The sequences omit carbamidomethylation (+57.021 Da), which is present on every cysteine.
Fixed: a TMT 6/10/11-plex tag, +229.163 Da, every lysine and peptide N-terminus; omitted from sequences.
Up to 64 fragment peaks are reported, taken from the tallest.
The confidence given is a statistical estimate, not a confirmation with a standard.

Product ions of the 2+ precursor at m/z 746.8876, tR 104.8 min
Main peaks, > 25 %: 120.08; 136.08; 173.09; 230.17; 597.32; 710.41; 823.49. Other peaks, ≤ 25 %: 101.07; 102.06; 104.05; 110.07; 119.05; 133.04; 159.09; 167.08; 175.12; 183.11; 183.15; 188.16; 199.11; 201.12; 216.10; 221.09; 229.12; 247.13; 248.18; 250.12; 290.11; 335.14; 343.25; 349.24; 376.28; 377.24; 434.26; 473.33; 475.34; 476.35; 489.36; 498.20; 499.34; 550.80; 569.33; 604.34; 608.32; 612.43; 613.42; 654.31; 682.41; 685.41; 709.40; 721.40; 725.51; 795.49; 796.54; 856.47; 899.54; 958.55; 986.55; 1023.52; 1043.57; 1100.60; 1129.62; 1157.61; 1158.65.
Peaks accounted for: 173.09 y2, 377.24 b1, 434.26 b2, 597.32 b3, 710.41 b4, 823.49 b5, 986.55 b6, 1043.57 b7, 1157.61 b8, 349.24 a1, 569.33 a3, 682.41 a4, 795.49 a5, 958.55 a6, 1129.62 a8, 221.09 int. GY, 335.14 int. YGN, 498.20 int. YGNY, 120.08 imm. F, 136.08 imm. Y, 230.17 intact tag
ID: FGYLLYGNYPG (confidence 99%)
Molecular formula: C71[13C]4H102N13[15N]O18 | Mass error: +0.4 ppm | Share of listed intensity explained: 64% | Specificity: one end was not made by the enzyme | Residues whose order the peaks leave open: P10-G11

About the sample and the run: The specimen is from Bos taurus. Recorded for this sample: strain: Holstein; material: blood plasma. Proteins were proteolysed with trypsin. Acquired on Q Exactive Plus.